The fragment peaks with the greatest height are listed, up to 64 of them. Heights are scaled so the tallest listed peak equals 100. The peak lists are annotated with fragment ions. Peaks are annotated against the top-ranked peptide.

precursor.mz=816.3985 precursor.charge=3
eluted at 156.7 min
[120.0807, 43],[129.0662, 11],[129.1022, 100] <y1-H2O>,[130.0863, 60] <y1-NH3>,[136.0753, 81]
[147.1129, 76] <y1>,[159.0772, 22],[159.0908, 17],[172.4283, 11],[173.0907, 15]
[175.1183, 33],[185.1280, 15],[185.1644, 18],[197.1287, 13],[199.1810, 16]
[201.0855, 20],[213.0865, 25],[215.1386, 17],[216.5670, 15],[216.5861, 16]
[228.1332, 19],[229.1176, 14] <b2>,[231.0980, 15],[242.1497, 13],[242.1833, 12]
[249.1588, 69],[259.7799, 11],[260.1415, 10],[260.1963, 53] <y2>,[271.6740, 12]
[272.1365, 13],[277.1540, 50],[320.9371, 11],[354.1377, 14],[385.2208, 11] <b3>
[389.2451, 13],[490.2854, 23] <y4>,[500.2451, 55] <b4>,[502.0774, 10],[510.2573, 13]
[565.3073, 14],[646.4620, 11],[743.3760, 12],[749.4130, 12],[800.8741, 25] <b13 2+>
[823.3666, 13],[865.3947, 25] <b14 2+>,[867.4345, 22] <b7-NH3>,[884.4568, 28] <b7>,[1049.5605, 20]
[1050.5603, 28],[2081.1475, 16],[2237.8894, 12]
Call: LDRDIRDPMELMDEVETELK (0.99)
Mods: none
Formula: C102H171N27O38S2
Calculated monoisotopic mass: 2446.1720 Da
Mass error: +0.7 ppm
Bonds covered: 9 of 19
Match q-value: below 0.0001
Neutral mass: 2446.174 Da
Order taken from the database: L1-D2, I5-D7, P8-D13, V15-E16, T17-E18

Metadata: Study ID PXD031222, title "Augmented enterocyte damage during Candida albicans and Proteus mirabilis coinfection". The study's record names Candida albicans and Proteus mirabilis HI4320. Experimental condition: strain: HI4320; medium: KBM cell culture medium; treatment: none (unconditioned medium); time: 5 h. enzyme=trypsin. Analysis was carried out on Q Exactive HF.